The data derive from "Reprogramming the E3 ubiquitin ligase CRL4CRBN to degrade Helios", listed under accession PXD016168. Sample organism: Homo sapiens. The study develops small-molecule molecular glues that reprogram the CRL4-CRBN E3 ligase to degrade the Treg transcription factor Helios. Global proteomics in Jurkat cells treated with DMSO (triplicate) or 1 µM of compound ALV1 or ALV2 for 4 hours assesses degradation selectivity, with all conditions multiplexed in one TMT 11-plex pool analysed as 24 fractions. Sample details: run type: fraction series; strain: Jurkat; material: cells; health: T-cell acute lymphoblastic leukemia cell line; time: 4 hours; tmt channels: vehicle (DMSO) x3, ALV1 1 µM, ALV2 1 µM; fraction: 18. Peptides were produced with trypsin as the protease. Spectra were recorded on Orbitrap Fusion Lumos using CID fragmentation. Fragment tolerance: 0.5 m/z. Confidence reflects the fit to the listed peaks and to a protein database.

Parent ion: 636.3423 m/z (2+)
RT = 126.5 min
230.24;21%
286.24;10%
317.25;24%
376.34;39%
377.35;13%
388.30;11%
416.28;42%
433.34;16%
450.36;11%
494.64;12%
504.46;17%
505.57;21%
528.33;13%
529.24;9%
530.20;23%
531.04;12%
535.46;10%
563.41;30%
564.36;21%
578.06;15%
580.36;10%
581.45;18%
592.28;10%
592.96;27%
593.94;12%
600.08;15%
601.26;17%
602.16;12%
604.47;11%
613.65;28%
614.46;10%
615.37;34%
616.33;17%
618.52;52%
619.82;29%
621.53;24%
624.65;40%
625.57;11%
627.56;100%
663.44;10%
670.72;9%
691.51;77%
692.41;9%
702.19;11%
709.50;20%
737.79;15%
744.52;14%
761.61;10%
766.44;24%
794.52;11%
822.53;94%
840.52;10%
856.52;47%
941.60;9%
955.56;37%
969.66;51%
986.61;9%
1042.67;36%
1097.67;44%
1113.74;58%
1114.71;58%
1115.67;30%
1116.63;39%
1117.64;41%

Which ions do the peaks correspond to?
450.36 = y3, 581.45 = y4, 709.50 = y5, 856.52 = y6, 955.56 = y7, 317.25 = b1, 416.28 = b2, 563.41 = b3, 691.51 = b4, 822.53 = b5, 969.66 = b6, 1097.67 = b7, 286.24 = y2-NH3, 433.34 = y3-NH3, 388.30 = a2, 535.46 = a3, 663.44 = a4, 794.52 = a5, 941.60 = a6, 627.56 = parent-H2O++

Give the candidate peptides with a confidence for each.
(tmt)-SVFQMFQR, 99%

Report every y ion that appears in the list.
y3, y4, y5, y6 and y7.